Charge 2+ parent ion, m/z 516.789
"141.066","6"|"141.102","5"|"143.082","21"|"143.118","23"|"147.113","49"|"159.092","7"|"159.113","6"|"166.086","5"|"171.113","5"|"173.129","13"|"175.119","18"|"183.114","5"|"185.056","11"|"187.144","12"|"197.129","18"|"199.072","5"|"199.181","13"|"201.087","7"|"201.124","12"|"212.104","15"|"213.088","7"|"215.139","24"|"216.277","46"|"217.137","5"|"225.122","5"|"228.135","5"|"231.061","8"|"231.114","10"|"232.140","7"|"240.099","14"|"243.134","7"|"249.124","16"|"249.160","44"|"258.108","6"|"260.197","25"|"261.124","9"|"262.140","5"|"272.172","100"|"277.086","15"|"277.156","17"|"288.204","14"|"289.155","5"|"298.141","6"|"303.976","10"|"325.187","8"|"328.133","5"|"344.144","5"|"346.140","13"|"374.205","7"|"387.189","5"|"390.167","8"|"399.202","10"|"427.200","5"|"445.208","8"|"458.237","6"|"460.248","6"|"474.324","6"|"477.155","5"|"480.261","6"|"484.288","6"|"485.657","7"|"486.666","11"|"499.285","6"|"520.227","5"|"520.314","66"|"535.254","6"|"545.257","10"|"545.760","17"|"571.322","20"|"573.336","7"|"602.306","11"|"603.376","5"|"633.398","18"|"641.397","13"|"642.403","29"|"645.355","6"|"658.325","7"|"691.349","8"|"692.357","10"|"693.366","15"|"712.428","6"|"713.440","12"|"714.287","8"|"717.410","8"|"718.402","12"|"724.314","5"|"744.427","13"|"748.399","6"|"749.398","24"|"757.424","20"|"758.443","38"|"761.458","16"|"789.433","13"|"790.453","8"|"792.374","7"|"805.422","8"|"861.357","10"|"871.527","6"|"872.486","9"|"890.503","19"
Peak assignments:
| m/z | ion |
|---|---|
| 143.082 | b2 |
| 147.113 | y1 |
| 260.197 | y2 |
| 520.314 | y4 |
| 633.398 | y5 |
| 744.427 | y6-NH3 |
| 761.458 | y6 |
| 872.486 | y7-H2O |
| 890.503 | y7 |
Candidate sequences:
- AAEQLPYLK, probability 99%
Matched intensity: 18% | Cleavages seen: 6 of 8 | Precursor neutral mass: 1031.563 Da

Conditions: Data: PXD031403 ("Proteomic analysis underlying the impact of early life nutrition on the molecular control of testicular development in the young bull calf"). Sample from Bos taurus. The proteins underwent trypsin digestion. Recorded with HCD fragmentation (instrument: Q Exactive).